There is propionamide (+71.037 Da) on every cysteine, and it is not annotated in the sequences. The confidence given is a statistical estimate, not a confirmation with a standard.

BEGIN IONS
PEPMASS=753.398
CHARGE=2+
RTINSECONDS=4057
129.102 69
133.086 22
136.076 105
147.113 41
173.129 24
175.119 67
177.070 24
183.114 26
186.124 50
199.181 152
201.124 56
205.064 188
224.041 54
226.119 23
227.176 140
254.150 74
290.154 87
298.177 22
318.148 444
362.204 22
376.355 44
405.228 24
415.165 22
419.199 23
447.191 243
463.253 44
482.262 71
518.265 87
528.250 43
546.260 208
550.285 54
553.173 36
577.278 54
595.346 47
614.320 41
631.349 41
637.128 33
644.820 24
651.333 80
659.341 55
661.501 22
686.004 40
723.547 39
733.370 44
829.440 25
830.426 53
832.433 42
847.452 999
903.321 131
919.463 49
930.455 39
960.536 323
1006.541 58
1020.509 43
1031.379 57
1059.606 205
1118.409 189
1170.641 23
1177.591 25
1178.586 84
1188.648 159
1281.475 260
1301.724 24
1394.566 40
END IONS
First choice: M[Oxidation]GLEVIPVTSTTNK (prob. 0.99)
Elemental formula: C64H112N16O23S
Intensity explained: 66%
Cleavages seen: 10 of 13
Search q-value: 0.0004
Measured neutral mass: 1504.781 Da
Residues the ladder does not order: M1-G2, P7-V8, T12-N13
Peak identities: y1-H2O = 129.102, y1 = 147.113, VT-CO internal = 173.129, a2 = 177.070, VT-H2O internal = 183.114, VT internal = 201.124, b2 = 205.064, b3-CH4SO = 254.150, a3 = 290.154, PVT internal = 298.177, b3 = 318.148, y3 = 362.204, a4 = 419.199, b4 = 447.191, y4 = 463.253, b5-CH4SO = 482.262, a5 = 518.265, b5-H2O = 528.250, b5 = 546.260, y5 = 550.285, b6-CH4SO = 595.346, a6 = 631.349, y6 = 651.333, b6 = 659.341, y7-NH3 = 733.370, y8-H2O = 829.440, y8-NH3 = 830.426, y8 = 847.452, y9 = 960.536, y10 = 1059.606, y11-H2O = 1170.641, y11 = 1188.648, y12 = 1301.724

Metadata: The sample derives from Homo sapiens. Recorded for this sample: strain: LX-2; material: cell lysate; treatment: TGF-β1. The digesting enzyme was trypsin. Acquisition: HCD on Q Exactive.